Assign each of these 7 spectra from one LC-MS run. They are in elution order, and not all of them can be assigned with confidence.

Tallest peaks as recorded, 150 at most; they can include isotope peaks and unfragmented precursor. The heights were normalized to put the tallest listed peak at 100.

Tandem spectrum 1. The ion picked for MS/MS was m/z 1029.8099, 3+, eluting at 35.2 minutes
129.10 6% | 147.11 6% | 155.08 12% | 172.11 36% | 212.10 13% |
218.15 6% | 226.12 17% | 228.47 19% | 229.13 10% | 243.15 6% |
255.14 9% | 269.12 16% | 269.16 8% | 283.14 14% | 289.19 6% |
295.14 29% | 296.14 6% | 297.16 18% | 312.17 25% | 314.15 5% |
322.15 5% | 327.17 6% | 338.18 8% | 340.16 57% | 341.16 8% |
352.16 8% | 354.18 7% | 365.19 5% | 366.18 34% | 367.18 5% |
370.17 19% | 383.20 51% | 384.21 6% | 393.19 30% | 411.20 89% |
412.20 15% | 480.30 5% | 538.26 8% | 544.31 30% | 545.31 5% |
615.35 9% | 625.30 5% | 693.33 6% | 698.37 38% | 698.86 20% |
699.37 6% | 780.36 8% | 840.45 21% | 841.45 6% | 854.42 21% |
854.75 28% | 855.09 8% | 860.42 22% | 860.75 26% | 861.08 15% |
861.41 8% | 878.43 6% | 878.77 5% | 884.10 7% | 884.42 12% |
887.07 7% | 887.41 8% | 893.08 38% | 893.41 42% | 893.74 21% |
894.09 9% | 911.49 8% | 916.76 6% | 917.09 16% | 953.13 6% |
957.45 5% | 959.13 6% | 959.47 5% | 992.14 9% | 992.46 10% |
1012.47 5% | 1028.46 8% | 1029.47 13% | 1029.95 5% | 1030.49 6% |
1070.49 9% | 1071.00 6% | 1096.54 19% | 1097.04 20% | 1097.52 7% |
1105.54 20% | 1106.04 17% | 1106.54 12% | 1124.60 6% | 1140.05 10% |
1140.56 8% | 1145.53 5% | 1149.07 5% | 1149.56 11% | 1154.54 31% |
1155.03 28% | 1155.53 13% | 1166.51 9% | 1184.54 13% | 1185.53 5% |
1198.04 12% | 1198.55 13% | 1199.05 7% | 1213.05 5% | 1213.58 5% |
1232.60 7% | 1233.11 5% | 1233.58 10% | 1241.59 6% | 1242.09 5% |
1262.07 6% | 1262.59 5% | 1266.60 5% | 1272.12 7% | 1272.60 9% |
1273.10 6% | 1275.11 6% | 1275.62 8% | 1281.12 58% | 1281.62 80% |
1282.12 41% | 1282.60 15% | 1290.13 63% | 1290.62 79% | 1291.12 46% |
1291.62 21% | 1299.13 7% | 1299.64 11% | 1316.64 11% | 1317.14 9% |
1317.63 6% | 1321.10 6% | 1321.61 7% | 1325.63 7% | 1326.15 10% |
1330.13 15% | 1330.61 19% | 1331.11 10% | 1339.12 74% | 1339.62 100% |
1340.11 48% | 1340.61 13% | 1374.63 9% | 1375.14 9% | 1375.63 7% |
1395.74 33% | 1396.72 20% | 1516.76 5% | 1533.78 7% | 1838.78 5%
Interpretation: GGPGAAPGGASPASSSSAASS(ph)PSSGRAPGAAPSAAAK
Confidence: moderate
Alternatives: GGPGAAPGGASPASSSSAAS(ph)SPSSGRAPGAAPSAAAK (very low)
Same sequence; the site is what is uncertain.
Matched peaks (best match):
ion	m/z
y31(2+)+i	1339.62
b6	411.20
y31-H3PO4(2+)+i	1290.62
y31(2+)	1339.12
y31-H3PO4(2+)	1290.13
b5	340.16
a6	383.20
y31(2+)+2i	1340.11
y31-H3PO4(2+)+2i	1291.12
y16(2+)	698.37
y16	1395.74
y26(2+)	1154.54
y6	544.31
b6-H2O	393.19
y26(2+)+i	1155.03
a5	312.17
y10	840.45
y31-H3PO4(2+)+3i	1291.62
y16(2+)+i	698.86
y26-H3PO4(2+)	1105.54
y31-NH3(2+)	1330.61
int(PGGAS)	370.17
int(PGAA)	297.16
y26-H3PO4(2+)+i	1106.04
int(PGA)	226.12
b4	269.12
b6+i	412.20
y31-H2O(2+)	1330.13
int(GPGA)	283.14
y26(2+)+2i	1155.53
b3	212.10
y27(2+)+i	1198.55
y31(2+)+3i	1340.61
int(GP)	155.08
y27(2+)	1198.04
y26-H3PO4(2+)+2i	1106.54
y32-H3PO4(2+)+i	1326.15
y31-NH3(2+)+i	1331.11
y28(2+)	1233.58
y7	615.35
y24(2+)	1070.49
y32(2+)+i	1375.14
y32(2+)	1374.63
b5+i	341.16
y11	911.49
b11	780.36
y27(2+)+2i	1199.05
b32(2+)+i	1321.61
y32(2+)+2i	1375.63
y32-H3PO4(2+)	1325.63
y30-H3PO4(2+)	1241.59
int(ASPA)	327.17
y2	218.15
y29(2+)	1262.07
y13	1124.60
y1-H2O	129.10
y24(2+)+i	1071.00
y1	147.11
y10+i	841.45
a6+i	384.21
b32(2+)	1321.10
y3	289.19
y16(2+)+2i	699.37
b10	693.33
y26-H2O(2+)	1145.53
y27-H3PO4(2+)	1149.07
y30-H3PO4(2+)+i	1242.09
y6+i	545.31
b5-H2O	322.15

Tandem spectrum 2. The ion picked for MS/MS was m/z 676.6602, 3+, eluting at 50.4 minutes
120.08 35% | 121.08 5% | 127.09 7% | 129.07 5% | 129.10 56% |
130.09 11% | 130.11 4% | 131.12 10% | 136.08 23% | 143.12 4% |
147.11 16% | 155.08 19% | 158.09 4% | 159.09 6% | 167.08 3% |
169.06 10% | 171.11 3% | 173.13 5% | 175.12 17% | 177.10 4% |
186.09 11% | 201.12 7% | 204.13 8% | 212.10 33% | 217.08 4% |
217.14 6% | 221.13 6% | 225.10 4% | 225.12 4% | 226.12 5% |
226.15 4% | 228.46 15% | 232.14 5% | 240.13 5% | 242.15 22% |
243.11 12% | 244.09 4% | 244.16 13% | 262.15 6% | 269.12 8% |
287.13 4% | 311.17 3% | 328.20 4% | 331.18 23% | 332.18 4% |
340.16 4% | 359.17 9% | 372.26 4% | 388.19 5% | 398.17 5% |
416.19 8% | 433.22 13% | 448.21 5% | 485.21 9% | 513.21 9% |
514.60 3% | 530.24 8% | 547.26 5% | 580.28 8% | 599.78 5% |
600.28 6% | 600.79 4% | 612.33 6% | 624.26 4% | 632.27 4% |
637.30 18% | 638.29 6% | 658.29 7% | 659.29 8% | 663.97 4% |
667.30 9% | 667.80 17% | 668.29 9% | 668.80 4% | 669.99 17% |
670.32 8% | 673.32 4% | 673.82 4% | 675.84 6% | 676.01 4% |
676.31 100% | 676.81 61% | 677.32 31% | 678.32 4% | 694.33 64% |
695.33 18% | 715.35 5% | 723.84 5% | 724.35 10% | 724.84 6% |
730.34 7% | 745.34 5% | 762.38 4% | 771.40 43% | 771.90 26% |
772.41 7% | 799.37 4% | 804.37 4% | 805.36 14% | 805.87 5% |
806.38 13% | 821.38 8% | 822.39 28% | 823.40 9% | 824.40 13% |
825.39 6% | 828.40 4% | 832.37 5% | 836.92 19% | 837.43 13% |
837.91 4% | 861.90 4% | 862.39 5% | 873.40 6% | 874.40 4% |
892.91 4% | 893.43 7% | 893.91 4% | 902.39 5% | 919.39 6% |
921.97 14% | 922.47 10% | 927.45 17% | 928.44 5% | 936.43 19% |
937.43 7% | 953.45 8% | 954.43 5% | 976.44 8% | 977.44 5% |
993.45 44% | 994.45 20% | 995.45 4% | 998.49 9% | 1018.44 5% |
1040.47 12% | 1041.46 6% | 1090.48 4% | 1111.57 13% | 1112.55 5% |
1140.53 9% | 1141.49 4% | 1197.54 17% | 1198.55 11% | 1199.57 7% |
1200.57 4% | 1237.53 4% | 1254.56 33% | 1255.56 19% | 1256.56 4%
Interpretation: LQKEMQDLSEFCSDKPK with an M+2 precursor
Confidence: very high
Chemical formula: C86H140N22O30S2
Calculated monoisotopic mass: 2024.9547 Da
Matched peaks:
ion	m/z
y1-H2O	129.10
Imm-F	120.08
b2	242.15
y8-NH3	936.43
precursor-H2O(3+)	669.99
y1	147.11
y7	824.40
y7-H2O	806.38
y2	244.16
y9	1040.47
y1-NH3	130.09
y8	953.45
precursor-H2O(3+)+i	670.32
y8-NH3+i	937.43
y16(3+)	638.29
b7	873.40
b5-H2O	612.33
Imm-F+i	121.08
y15(2+)	892.91
b7+i	874.40
y3	372.26
y1-H2O+i	130.11
y2-H2O	226.15
b2-NH3	225.12

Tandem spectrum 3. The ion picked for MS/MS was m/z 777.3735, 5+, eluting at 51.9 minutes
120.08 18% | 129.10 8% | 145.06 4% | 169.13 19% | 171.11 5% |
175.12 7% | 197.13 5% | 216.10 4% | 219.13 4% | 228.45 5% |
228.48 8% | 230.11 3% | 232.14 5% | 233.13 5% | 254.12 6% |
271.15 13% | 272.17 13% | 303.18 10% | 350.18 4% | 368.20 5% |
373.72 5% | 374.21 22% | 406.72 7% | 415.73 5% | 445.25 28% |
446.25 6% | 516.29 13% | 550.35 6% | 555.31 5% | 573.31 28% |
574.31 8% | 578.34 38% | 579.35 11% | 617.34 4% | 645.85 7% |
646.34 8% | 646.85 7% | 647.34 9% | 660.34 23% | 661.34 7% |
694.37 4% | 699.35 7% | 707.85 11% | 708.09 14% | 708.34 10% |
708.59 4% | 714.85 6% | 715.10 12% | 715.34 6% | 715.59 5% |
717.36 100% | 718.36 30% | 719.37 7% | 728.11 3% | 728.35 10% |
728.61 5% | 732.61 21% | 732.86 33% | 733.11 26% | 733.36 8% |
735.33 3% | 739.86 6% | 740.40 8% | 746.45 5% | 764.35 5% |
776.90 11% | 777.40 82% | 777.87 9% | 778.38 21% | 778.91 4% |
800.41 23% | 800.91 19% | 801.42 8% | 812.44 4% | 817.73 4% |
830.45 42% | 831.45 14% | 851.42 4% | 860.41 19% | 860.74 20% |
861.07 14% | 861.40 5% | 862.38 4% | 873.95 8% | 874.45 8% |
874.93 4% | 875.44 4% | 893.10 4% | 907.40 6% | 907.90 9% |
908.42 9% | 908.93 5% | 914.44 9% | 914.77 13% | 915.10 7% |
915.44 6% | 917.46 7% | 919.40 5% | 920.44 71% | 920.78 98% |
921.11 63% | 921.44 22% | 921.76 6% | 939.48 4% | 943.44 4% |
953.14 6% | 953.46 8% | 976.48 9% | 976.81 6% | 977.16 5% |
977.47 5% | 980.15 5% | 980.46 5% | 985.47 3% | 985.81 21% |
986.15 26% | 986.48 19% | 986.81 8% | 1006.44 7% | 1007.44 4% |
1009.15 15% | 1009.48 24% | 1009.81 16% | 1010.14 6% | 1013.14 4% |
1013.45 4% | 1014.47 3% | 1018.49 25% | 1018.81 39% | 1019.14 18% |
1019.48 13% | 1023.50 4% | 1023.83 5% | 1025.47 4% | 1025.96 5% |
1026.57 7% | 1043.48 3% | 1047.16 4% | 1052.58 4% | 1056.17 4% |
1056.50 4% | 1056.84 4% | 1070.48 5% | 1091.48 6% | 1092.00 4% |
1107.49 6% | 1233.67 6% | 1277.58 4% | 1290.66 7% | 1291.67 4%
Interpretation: NRPPLPAGTNSKGPPDFSSDEEREPT(ph)PVLGSGAAAAGR
Confidence: high
Chemical formula: C161H257N50O60P
Calculated monoisotopic mass: 3881.8334 Da
Precursor mass error: -0.6 ppm
Matched peaks:
ion	m/z
y9	717.36
y10	830.45
b5	578.34
y9+i	718.36
y5	445.25
y7	573.31
b20(2+)	1018.49
y8	660.34
b16(2+)	800.41
y4	374.21
b24(3+)+i	860.74
b16(2+)+i	800.91
int(PV-CO)	169.13
b24(3+)	860.41
Imm-F	120.08
b24(3+)+2i	861.07
y10+i	831.45
y6	516.29
b2	271.15
b5+i	579.35
y3	303.18
y20-H3PO4(2+)	976.48
b17(2+)	873.95
b17(2+)+i	874.45
b16(2+)+2i	801.42
y7+i	574.31
b13(2+)	645.85
y12	1026.57
y9+2i	719.37
y9-H2O	699.35
b18(2+)	917.46
y1	175.12
y8+i	661.34
y10-H2O(2+)	406.72
b12	1233.67
y5+i	446.25
b2-NH3	254.12
a5	550.35
int(LG)	171.11
b7(2+)	373.72
y10(2+)	415.73
y13-H3PO4(2+)	555.31
b24(3+)+3i	861.40
y20(2+)+i	1025.96
b3	368.20
b4(2+)	233.13
y2	232.14
int(PV)	197.13
y9-H2O(2+)	350.18
y10-H2O	812.44
y20(2+)	1025.47
y17-NH3(2+)	851.42
b12(2+)	617.34
int(GS)	145.06
b14(2+)	694.37
b29(3+)	1056.17
b29(3+)+i	1056.50
int(TN)	216.10
int(AGT)	230.11

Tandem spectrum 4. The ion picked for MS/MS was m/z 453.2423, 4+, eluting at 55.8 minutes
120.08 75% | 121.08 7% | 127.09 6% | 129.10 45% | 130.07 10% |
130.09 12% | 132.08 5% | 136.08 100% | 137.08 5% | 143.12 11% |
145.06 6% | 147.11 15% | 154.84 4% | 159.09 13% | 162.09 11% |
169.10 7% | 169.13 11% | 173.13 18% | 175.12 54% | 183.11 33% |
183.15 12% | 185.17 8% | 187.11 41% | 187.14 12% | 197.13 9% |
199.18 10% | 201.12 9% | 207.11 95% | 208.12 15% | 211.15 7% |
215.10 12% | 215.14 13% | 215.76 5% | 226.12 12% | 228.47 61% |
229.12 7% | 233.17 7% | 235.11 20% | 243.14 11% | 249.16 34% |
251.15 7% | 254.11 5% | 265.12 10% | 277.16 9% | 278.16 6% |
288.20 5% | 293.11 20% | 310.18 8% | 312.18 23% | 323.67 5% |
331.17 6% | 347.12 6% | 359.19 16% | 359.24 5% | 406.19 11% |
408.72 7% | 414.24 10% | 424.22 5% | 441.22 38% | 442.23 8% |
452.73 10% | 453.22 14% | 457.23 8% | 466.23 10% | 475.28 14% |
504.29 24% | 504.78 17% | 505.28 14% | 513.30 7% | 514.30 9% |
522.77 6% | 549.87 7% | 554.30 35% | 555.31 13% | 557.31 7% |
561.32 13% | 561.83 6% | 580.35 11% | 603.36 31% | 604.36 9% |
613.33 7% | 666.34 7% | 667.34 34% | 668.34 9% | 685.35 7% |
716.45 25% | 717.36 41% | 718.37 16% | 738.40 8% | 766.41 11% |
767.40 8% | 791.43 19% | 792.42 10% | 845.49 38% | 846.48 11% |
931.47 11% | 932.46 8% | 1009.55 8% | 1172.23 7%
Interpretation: EVVNKD(-h2o)VLDVYIEHR
Confidence: low
Alternatives: EVVNKDVLD(-h2o)VYIEHR (very low)
Same sequence; the site is what is uncertain.
Matched peaks (best match):
ion	m/z
Imm-Y	136.08
y1	175.12
y5	717.36
y3	441.22
y4	554.30
b6	667.34
y2	312.18
y13(2+)	791.43
y5(2+)	359.19
y4+i	555.31
y7	931.47
int(YIE)	406.19
b7	766.41
y7(2+)	466.23
b5-NH3(2+)	277.16
a2	201.12
b6+i	668.34
b3-H2O	310.18
y3+i	442.23
y7-H2O(2+)	457.23
b2	229.12
y6(2+)	408.72
y8(2+)	522.77
Imm-Y+i	137.08
b4-H2O	424.22

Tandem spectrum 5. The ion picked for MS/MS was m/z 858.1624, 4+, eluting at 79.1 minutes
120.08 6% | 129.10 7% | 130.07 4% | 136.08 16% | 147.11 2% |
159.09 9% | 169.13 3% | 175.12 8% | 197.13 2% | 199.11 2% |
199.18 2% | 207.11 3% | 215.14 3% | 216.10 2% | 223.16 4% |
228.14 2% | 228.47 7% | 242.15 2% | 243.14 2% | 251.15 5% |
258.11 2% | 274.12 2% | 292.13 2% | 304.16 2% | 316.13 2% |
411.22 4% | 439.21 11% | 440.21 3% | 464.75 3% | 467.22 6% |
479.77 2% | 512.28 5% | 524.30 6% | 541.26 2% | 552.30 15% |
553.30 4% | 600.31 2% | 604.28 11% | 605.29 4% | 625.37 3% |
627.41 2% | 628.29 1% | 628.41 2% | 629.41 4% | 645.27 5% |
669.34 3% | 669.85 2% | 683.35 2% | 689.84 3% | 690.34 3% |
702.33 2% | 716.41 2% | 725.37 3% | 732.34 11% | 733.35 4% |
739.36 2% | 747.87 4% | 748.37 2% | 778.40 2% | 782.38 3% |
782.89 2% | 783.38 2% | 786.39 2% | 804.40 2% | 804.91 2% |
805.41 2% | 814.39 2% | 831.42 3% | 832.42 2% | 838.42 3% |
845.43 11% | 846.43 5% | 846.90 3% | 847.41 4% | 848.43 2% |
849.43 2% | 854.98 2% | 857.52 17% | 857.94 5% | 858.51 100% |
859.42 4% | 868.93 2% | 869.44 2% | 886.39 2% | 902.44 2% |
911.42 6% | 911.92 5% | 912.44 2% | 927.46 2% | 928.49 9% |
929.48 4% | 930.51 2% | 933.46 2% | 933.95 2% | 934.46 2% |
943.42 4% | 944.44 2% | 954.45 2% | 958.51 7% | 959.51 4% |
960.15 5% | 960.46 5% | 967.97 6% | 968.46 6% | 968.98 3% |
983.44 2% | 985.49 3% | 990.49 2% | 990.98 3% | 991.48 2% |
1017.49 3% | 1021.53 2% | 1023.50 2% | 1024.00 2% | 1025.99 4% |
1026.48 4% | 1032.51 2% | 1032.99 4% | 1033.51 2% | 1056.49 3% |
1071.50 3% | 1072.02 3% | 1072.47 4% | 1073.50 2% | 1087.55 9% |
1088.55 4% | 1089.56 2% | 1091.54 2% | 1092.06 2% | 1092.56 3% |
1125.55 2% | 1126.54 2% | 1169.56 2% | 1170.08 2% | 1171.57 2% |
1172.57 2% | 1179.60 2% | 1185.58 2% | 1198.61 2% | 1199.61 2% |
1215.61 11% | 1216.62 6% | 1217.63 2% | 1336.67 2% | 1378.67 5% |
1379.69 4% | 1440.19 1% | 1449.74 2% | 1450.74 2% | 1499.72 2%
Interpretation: MGIHIPEKDASWELEENAYQELLQHYER with an M+1 precursor
Confidence: very high
Chemical formula: C152H226N40O49S
Calculated monoisotopic mass: 3427.6143 Da
Matched peaks:
ion	m/z
Imm-Y	136.08
b5	552.30
b4	439.21
y4	604.28
y5	732.34
y6	845.43
y9	1215.61
y8	1087.55
Imm-W	159.09
y1	175.12
y7	958.51
y15(2+)+i	968.46
y15(2+)	967.97
y9+i	1216.62
y14(2+)	911.42
a5	524.30
y3	467.22
y14(2+)+i	911.92
int(IH)	251.15
y10	1378.67
y6+i	846.43
b5+i	553.30
y8+i	1088.55
b18(2+)	1025.99
y7+i	959.51
y13(2+)+i	847.41
y4+i	605.29
b18(2+)+i	1026.48
a4	411.22
y5+i	733.35
b13(2+)	747.87
int(IH-CO)	223.16
y10(2+)	689.84
y12(2+)	782.38
b4+i	440.21
y13(2+)	846.90
y11(2+)	725.37
y10(2+)+i	690.34
int(EL-CO)	215.14
b14(2+)+i	804.91
y2	304.16
b15(2+)+i	869.44
b14(2+)	804.40
b11	1179.60
int(EL)	243.14
b15(2+)	868.93
b9	1021.53
y11	1449.74
b13-NH3(2+)	739.36
b14(2+)+2i	805.41
b7	778.40
y16-H2O(2+)	1023.50
b13(2+)+i	748.37
y8+2i	1089.56
y17(2+)	1125.55
int(QE)	258.11
int(PEKDA)	541.26
y7(2+)	479.77
int(WE)	316.13
y16-H2O(2+)+i	1024.00
int(YQ)	292.13
y11+i	1450.74
int(SW)	274.12
int(LQ)	242.15
int(PEKDAS)	628.29

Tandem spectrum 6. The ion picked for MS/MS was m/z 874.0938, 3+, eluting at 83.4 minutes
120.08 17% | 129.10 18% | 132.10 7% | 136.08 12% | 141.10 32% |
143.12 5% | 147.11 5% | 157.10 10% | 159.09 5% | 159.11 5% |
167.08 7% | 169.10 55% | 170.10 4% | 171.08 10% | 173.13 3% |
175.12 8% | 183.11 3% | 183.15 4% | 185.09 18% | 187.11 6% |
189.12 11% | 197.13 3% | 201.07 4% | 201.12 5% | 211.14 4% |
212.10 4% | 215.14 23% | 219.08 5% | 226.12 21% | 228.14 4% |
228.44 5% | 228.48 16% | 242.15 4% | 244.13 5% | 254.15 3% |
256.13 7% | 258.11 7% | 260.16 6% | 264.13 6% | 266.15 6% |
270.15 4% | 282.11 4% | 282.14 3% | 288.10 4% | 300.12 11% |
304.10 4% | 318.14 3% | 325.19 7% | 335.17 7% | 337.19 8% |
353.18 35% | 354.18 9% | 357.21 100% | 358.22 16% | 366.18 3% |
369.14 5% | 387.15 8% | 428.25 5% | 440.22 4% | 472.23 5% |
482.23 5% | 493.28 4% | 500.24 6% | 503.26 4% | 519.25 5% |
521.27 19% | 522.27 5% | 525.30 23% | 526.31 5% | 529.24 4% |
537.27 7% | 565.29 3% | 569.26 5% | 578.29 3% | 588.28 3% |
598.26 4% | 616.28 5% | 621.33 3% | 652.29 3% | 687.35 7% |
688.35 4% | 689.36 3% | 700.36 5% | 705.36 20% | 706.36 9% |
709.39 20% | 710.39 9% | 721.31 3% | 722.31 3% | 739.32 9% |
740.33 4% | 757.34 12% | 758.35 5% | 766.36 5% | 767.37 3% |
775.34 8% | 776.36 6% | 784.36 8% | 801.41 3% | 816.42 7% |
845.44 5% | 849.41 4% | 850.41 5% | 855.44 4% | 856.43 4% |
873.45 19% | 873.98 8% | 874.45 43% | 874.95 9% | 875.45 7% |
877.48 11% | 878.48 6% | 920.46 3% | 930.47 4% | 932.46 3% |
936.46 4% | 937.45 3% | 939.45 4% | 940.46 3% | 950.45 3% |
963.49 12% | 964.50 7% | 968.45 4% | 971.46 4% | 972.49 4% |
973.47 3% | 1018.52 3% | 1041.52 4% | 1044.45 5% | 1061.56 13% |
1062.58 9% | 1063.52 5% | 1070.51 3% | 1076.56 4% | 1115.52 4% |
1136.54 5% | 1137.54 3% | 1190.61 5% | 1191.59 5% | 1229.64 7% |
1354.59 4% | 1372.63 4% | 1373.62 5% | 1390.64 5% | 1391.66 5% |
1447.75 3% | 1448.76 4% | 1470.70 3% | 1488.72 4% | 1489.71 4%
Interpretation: STSPSDSLPCSLAGSPAPSPAPSPAPAGL with an M+1 precursor
Confidence: high
Chemical formula: C112H179N29O41S
Calculated monoisotopic mass: 2618.2534 Da
Matched peaks:
ion	m/z
y4	357.21
int(SPAP)	353.18
y6	525.30
int(PAG)	226.12
y8	709.39
int(PAPSPA)	521.27
y4+i	358.22
y12	1061.56
b8-H2O	757.34
y10	877.48
int(PSD)	300.12
y2	189.12
b2-H2O	171.08
int(SPAP)+i	354.18
y8+i	710.39
int(SPSD)	387.15
b8	775.34
int(PAPA)	337.19
y14	1229.64
int(PSPAPS)	537.27
b3-H2O	258.11
y1	132.10
int(SPA)	256.13
y3	260.16
y10+i	878.48
int(PSP-H2O)	264.13
int(PAP)	266.15
int(PSDSL)	500.24
y5	428.25
b8-H2O+i	758.35
y6+i	526.31
b11-H2O	1044.45
b15	1390.64
b15-H2O+i	1373.62
int(PAPSPA)+i	522.27
int(PSD-H2O)	282.11
int(PCS)	288.10
y3-H2O	242.15
b15-H2O	1372.63
int(PSP)	282.14

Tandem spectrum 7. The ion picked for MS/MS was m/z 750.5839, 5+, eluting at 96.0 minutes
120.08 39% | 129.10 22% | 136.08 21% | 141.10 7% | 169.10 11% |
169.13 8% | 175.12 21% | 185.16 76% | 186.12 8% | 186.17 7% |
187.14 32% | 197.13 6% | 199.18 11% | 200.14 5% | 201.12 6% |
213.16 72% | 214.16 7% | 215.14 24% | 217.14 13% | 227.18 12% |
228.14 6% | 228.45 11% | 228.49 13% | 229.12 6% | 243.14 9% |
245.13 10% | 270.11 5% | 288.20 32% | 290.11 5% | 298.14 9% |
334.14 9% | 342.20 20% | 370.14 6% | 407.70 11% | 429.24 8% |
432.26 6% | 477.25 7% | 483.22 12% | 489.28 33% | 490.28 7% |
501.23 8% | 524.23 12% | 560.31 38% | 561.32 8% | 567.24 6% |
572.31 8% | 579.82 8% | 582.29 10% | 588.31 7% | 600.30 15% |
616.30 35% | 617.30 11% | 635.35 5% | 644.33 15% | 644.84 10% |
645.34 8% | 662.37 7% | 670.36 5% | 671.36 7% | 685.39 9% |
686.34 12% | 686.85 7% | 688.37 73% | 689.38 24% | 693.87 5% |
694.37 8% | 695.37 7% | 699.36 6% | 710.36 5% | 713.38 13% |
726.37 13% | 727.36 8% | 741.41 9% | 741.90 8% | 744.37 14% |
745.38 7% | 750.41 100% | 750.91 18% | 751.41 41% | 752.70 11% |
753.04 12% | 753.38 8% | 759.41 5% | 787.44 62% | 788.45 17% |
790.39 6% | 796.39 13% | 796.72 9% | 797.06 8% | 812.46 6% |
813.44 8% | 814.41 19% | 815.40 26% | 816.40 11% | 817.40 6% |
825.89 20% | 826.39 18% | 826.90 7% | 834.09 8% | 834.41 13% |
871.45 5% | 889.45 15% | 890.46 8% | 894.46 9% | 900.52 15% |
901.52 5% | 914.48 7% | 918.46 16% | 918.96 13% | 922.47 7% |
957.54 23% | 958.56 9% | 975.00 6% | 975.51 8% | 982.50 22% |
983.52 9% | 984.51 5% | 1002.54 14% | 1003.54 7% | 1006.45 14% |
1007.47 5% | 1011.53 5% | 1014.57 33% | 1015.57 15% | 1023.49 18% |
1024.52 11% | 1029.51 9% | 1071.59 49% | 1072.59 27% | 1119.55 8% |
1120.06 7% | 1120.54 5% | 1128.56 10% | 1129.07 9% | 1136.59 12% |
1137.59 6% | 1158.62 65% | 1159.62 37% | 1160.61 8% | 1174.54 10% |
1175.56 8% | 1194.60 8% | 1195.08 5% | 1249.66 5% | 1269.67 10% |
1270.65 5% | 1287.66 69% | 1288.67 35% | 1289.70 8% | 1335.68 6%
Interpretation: unassigned

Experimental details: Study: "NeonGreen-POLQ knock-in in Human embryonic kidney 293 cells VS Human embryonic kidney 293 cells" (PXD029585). Taxonomy: Homo sapiens. Pull-down of endogenously NeonGreen-tagged DNA polymerase theta (Polθ) from nuclear extracts of HEK-293T knock-in cells to identify its binding partners, compared with the same beads incubated in extracts of untagged parental HEK cells. The study addresses how Polθ repairs DNA double-strand breaks in mitosis and interacts with homologous recombination proteins; three independent experiments were analysed. Nuclear extracts (5 mg) immunoprecipitated with mNeonGreen-Trap magnetic agarose beads, on-bead trypsin/LysC digestion, C18 StageTip desalting; label-free nanoLC-MS/MS on Orbitrap Exploris 480. Sample details: strain: HEK-293T; material: nuclear extract; extract: mNeonGreen-Trap immunoprecipitation. Protease used: trypsin. Instrument: Orbitrap Exploris 480 (fragmentation by HCD).